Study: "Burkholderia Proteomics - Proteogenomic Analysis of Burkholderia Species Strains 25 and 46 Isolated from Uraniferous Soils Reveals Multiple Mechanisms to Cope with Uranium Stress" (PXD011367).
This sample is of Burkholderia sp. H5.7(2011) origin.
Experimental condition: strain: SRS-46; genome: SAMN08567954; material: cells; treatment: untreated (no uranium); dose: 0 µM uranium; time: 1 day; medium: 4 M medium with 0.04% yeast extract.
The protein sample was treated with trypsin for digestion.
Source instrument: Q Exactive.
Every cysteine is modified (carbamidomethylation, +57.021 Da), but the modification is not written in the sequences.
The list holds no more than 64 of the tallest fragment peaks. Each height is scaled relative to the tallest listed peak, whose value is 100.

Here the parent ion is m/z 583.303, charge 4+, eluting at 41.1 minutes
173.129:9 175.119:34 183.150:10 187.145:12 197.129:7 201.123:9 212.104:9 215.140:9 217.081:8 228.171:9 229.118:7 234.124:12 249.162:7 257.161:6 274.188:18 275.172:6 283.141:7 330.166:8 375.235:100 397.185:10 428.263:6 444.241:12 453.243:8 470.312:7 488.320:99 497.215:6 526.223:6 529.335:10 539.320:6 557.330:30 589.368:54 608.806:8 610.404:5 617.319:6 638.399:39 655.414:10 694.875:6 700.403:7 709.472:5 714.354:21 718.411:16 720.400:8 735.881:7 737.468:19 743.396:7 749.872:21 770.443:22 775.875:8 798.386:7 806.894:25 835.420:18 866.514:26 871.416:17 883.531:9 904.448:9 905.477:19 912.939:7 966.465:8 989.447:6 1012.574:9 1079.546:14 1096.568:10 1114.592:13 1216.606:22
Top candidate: KVSELYDMIHPNANETLTVR (very strong)
Modified residues: none
Calculated mass: 2329.1736 Da
Matched intensity: 72%
Precursor neutral mass: 2329.183 Da
Order taken from the database: K1-V2, S3-L5, P11-N12
Ions assigned: TV-28 internal 173.13; y1 175.12; TL-28 internal 187.15; TL-18 internal 197.13; TV internal 201.12; PN internal 212.10; TL internal 215.14; SE internal 217.08; b2 228.17; y2-17 257.16; y2 274.19; PNA internal 283.14; SEL internal 330.17; y3 375.24; PNAN internal 397.19; y4-18 470.31; y4 488.32; DMIH internal 497.22; PNANE internal 526.22; a5 529.34; b5-18 539.32; b5 557.33; y5 589.37; b10^2 608.81; y11-18^2 617.32; y6-18 700.40; b12^2 714.35; y6 718.41; b6 720.40; b13^2 749.87; b14-17^2 798.39; b14^2 806.89; b7 835.42; b15^2 871.42; b16-18^2 912.94; b8 966.47; b9 1079.55; y10-18 1096.57; y10 1114.59; b10 1216.61